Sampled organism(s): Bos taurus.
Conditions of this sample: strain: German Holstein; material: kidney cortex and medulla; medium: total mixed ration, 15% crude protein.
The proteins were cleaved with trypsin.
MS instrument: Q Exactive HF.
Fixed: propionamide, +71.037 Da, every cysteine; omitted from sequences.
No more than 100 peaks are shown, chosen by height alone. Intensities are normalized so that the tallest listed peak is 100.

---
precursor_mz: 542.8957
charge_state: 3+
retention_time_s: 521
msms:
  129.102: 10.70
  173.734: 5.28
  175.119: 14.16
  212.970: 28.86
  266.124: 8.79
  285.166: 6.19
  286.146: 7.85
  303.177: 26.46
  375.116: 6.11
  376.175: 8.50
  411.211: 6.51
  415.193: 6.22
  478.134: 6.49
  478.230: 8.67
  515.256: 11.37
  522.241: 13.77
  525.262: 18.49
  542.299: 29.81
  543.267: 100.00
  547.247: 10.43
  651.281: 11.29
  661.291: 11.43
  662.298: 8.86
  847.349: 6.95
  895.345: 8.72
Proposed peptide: HQQQEEDANEDQR (secure)
Molecular formula: C62H95N23O29
Theoretical neutral mass: 1625.6666 Da
Error: -0.8 ppm
Source protein: LIM domain 7 (LMO7, A0A3Q1M7E1)
Protein's organism: Bos taurus
Residues whose order the peaks leave open: H1-Q2, E10-D11
Peak annotations: 175.119 -> y1, 266.124 -> b2, 285.166 -> y2-H2O, 286.146 -> y2-NH3, 303.177 -> y2, 376.175 -> b3-H2O, 522.241 -> b4, 547.247 -> y4, 651.281 -> b5, 661.291 -> y5, 662.298 -> y5 isotope, 847.349 -> y7, 895.345 -> b7